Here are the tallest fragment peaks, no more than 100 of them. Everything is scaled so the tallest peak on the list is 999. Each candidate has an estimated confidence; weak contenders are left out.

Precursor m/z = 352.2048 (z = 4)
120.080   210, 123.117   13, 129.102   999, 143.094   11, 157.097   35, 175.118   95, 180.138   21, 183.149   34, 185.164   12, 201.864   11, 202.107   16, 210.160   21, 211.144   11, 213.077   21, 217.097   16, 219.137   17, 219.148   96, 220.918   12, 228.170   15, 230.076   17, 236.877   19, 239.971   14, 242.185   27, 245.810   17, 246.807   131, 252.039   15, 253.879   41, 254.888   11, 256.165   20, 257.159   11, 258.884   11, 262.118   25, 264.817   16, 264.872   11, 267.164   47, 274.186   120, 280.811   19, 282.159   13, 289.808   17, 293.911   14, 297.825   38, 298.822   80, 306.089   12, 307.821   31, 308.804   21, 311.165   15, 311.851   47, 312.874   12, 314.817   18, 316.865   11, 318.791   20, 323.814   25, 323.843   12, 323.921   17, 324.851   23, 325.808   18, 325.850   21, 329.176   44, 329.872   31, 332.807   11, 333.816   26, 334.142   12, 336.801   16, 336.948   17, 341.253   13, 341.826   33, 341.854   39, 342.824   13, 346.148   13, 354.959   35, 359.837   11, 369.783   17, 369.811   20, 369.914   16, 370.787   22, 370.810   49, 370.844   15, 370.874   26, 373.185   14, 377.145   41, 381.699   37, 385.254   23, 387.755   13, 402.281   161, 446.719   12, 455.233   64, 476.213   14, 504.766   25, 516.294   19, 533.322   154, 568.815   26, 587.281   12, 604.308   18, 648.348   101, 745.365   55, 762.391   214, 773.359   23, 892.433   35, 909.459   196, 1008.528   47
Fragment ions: immonium F 120.080, a2 129.102, b2 157.097, y1 175.118, internal-KV 228.170, internal-ND 230.076, a3 242.185, y2-NH3 257.159, internal-FN 262.118, y4²⁺ 267.164, y2 274.186, internal-VIK 341.253, y6-NH3²⁺ 373.185, internal-FND 377.145, y6²⁺ 381.699, y3-NH3 385.254, y3 402.281, y7-NH3²⁺ 446.719, y7²⁺ 455.233, internal-VFND 476.213, y8²⁺ 504.766, y4-NH3 516.294, y4 533.322, y9²⁺ 568.815, y5 648.348, y6-NH3 745.365, y6 762.391, y7-NH3 892.433, y7 909.459, y8 1008.528
Potential peptides:
1. GVIKVFNDMKVR (firm)
Elemental formula: C63H108N18O16S; Share of listed intensity explained: 64%; Backbone bonds with an ion: 10 of 11; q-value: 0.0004; Measured neutral mass: 1404.790 Da

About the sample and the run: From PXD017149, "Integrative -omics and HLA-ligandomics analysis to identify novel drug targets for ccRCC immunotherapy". Organism(s): Homo sapiens. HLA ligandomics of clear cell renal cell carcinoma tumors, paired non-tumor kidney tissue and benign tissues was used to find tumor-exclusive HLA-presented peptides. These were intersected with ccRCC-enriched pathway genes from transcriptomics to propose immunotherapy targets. Sample conditions: material: tumor tissue; clinical group: clear cell renal cell carcinoma; extract: HLA class II peptides (Tü39 and L243 immunoprecipitation). The experiment did not involve protease digestion of the sample. How were the spectra acquired? On LTQ Orbitrap, using HCD.